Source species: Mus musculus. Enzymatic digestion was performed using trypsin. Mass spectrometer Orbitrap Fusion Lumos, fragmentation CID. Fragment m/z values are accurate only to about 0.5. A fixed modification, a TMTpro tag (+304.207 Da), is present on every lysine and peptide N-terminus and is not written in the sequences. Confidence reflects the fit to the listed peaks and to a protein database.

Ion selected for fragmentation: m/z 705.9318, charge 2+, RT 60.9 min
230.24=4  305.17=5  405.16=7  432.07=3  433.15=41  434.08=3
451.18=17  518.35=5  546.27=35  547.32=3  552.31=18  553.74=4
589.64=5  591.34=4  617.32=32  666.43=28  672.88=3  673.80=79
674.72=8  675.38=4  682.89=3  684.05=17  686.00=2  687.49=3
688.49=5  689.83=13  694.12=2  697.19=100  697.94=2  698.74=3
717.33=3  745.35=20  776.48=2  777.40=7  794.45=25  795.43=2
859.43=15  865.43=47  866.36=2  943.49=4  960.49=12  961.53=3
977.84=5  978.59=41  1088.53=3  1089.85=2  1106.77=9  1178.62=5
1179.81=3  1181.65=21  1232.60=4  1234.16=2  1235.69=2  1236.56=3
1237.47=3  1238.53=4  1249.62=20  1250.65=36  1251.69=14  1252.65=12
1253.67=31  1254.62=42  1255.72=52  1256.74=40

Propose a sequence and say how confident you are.
QIAQNTK [near certain]

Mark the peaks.
405.16,a1
433.15,b1 or y5²⁺
451.18,y1
518.35,a2
546.27,b2
547.32,b2 M+1
552.31,y2
617.32,b3
666.43,y3
697.19,prec-H2O²⁺
745.35,b4
776.48,y4-H2O
777.40,y4-NH3
794.45,y4
795.43,y4 M+1
859.43,b5
865.43,y5
866.36,y5 M+1
943.49,b6-NH3
960.49,b6
978.59,y6

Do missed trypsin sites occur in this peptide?
There are none.

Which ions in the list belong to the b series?
b2, b3, b4, b5 and b6.